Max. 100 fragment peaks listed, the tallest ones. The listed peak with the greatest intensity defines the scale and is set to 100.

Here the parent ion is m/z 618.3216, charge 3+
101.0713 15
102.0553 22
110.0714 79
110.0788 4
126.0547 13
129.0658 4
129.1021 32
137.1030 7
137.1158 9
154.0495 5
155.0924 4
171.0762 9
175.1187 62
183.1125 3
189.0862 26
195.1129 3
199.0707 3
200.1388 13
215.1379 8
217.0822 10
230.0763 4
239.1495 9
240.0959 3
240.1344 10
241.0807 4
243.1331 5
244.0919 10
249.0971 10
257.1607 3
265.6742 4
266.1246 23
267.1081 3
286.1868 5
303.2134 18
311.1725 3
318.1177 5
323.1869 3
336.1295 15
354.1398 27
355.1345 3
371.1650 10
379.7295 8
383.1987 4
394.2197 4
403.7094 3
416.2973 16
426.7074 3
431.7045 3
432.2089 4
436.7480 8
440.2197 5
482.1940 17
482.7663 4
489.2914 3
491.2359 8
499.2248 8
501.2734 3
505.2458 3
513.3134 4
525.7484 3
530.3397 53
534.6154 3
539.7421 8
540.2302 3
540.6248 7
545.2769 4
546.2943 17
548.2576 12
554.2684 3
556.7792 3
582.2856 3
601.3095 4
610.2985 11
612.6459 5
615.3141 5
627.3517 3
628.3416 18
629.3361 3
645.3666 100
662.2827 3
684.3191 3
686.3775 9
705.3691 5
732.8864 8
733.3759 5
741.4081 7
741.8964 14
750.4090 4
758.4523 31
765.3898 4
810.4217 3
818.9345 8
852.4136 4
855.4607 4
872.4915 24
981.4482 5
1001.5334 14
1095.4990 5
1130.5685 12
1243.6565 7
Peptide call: SEHQKLEENIDNIKR (prob. 0.99)
PTMs: none
Monoisotopic mass: 1851.9439 Da
Matched intensity: 78%
Species: Homo sapiens
Observed mass: 1851.943 Da
Order taken from the database: S1-E2
Fragment ions: 175.1187 y1 | 303.2134 y2 | 416.2973 y3 | 530.3397 y4 | 265.6742 y4++ | 645.3666 y5 | 323.1869 y5++ | 758.4523 y6 | 379.7295 y6++ | 872.4915 y7 | 436.7480 y7++ | 1001.5334 y8 | 501.2734 y8++ | 1130.5685 y9 | 1243.6565 y10 | 686.3775 y11++ | 750.4090 y12++ | 818.9345 y13++ | 546.2943 y13+++ | 217.0822 b2 | 354.1398 b3 | 482.1940 b4 | 610.2985 b5 | 852.4136 b7 | 426.7074 b7++ | 981.4482 b8 | 491.2359 b8++ | 1095.4990 b9 | 548.2576 b9++ | 286.1868 y2-NH3 | 200.1388 y3-NH3++ | 513.3134 y4-NH3 | 257.1607 y4-NH3++ | 627.3517 y5-H2O | 628.3416 y5-NH3 | 855.4607 y7-NH3 | 556.7792 y9-H2O++ | 741.4081 y12-H2O++ | 741.8964 y12-NH3++ | 810.4217 y13-NH3++ | 199.0707 b2-H2O | 336.1295 b3-H2O | 705.3691 b6-H2O | 539.7421 b9-NH3++ | 189.0862 a2 | 612.6459 parent-NH3+++ | 215.1379 int(LE-CO) | 230.0763 int(DN) | 243.1331 int(LE) | 244.0919 int(EN) | 249.0971 int(EH-H2O) | 266.1246 int(HQ) | 267.1081 int(EH) | 394.2197 int(HQK) | 101.0713 imm(Q) | 102.0553 imm(E) | 110.0714 imm(H)

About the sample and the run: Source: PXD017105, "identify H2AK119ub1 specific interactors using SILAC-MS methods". Species of origin: Homo sapiens. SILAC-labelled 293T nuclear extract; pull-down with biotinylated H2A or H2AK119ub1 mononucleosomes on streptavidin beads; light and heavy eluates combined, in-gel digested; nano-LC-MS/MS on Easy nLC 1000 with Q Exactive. Recorded for this sample: strain: HEK293T; material: nuclear extract pull-down; extract: mononucleosome pull-down, in-gel digest; bait: H2AK119ub1 mononucleosome and unmodified H2A mononucleosome mixed. Proteins were cut into peptides with trypsin. MS instrument: Q Exactive | fragmentation: HCD.